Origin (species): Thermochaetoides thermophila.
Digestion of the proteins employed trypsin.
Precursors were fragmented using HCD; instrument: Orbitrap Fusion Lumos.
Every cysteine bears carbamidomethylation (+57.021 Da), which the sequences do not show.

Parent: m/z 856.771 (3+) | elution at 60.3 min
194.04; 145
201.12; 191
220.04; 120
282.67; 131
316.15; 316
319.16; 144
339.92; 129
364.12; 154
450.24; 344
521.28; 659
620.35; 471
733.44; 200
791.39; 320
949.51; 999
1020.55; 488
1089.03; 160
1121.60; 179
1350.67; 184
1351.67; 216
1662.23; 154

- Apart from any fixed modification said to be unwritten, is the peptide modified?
  No, there is none to report.

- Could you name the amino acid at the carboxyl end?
  R (arginine).

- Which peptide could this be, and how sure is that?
  TVDFTNLISNLDNTASEIVAFQR
Match probability: 0.99

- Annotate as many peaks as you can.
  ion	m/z
b2	201.12
b3	316.15
y3	450.24
y4	521.28
y5	620.35
y6	733.44
b7	791.39
y8	949.51
y9	1020.55
y10	1121.60
y12	1350.67
y12 iso1	1351.67

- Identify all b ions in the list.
  b2, b3 and b7.

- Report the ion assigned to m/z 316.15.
  At m/z 316.15 the ion is b3, which denotes the first 3 residues (TVD), charge 1+.

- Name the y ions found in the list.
  y3, y4, y5, y6, y8, y9, y10 and y12.

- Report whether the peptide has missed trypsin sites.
  Missed cleavages: none.